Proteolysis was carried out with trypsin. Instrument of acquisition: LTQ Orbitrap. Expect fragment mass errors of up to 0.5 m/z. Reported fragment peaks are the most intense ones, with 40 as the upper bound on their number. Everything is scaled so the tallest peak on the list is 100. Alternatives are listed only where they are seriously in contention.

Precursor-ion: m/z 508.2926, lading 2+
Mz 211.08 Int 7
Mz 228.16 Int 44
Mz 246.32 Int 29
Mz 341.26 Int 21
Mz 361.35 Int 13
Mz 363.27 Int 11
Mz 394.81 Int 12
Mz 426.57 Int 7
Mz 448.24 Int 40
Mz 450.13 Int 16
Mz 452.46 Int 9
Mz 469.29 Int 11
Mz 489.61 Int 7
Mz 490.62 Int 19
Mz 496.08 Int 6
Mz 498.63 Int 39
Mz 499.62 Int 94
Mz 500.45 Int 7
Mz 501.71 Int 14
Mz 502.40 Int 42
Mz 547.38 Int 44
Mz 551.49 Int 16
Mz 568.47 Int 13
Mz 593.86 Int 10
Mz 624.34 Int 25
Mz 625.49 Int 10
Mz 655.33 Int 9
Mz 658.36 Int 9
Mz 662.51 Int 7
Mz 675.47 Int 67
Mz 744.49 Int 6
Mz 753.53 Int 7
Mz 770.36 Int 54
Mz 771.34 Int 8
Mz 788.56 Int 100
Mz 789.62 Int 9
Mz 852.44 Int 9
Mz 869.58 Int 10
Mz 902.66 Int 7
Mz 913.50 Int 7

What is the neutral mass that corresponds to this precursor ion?
(m/z − 1.00728) × 2 = 1014.571 Da.

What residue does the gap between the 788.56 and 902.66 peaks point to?
A residue mass of 114.04, that of asparagine (N), matches the observed gap of 114.10.

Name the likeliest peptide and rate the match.
- LNIQVSDVK	firm

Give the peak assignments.
211.08 is b2-NH3 | 228.16 is b2 | 246.32 is y2 | 341.26 is b3 | 361.35 is y3 | 394.81 is y7++ | 448.24 is y4 | 469.29 is b4 | 499.62 is precursor-H2O++ | 547.38 is y5 | 551.49 is b5-NH3 | 568.47 is b5 | 655.33 is b6 | 658.36 is y6-NH3 | 675.47 is y6 | 753.53 is b7-NH3 | 770.36 is b7 | 771.34 is b7 isotope | 788.56 is y7 | 789.62 is y7 isotope | 852.44 is b8-NH3 | 869.58 is b8 | 902.66 is y8

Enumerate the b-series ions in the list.
b2, b3, b4, b5, b6, b7 and b8.

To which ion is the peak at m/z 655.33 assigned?
m/z: 655.33 | Ion: b6 | Description: the first 6 residues (LNIQVS), charge 1+

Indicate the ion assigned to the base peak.
m/z 788.56 represents y7, namely the last 7 residues (IQVSDVK), charge 1+.